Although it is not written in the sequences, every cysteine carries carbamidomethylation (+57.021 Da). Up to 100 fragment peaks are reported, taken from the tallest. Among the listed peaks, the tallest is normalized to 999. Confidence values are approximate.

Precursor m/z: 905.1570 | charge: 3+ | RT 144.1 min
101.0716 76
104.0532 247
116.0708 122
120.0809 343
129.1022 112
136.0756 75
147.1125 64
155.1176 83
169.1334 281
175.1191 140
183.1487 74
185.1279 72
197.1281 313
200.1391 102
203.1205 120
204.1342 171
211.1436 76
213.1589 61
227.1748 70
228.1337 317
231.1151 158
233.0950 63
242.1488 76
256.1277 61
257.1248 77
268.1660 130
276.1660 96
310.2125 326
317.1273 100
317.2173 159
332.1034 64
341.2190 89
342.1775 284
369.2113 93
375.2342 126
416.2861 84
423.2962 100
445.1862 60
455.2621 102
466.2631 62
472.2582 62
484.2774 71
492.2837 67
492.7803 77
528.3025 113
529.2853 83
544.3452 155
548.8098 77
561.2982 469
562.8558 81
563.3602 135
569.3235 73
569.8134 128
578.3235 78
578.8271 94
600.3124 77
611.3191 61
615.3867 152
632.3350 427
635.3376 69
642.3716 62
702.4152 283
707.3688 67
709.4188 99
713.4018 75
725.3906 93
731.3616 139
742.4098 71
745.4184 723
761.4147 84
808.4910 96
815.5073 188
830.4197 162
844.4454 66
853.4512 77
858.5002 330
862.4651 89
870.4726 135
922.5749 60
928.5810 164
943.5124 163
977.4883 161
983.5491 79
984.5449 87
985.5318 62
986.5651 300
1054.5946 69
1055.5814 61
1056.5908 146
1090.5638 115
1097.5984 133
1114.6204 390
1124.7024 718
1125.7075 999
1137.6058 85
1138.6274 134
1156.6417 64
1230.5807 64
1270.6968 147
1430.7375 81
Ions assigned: 175.12 (y1); 276.17 (y2); 375.23 (y3); 561.30 (y5); 632.34 (y6); 745.42 (y7); 858.50 (y8); 986.57 (y9); 1114.62 (y10); 1430.74 (y13); 231.12 (b2); 472.26 (b5); 731.36 (b7); 830.42 (b8); 943.51 (b9); 1056.59 (b10); 1097.60 (y10-NH3); 548.81 (y10-H2O^2); 983.55 (y18-NH3^2); 203.12 (a2); 242.15 (int ALG); 317.13 (int GMQ); 332.10 (int NCG); 341.22 (int QVL); 445.19 (int LNCG); 101.07 (Imm-Q); 104.05 (Imm-M)
Suggested sequence: VMALGMQVLILNCGVQQILAGEVTR (confident)
Modified residues: only the fixed ones
Protein match: Antigen peptide transporter 2 (Tap2, P36371)
Taxon: Mus musculus
Order not shown by the fragments: V1-M2, A3-G5, M6-Q7, L11-N12, C13-V15, G21-E22
Probably co-isolated: INNLSSIQIATMSTLPVLISAGAVLGK, charge 3, m/z 904.52; its peaks: 147.11 (y1); 204.13 (y2); 228.13 (b2); 317.22 (y3); 342.18 (b3); 416.29 (y4); 455.26 (b4); 544.35 (y6); 702.42 (y8); 742.41 (b7); 928.58 (y10); 1124.70 (y12)

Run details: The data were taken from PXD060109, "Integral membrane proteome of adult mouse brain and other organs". Sample species: Mus musculus. Conditions of this sample: genotype: wild type; material: spleen; extract: integral membrane fraction (carbonate-extracted); time: adult. The sample was digested using trypsin.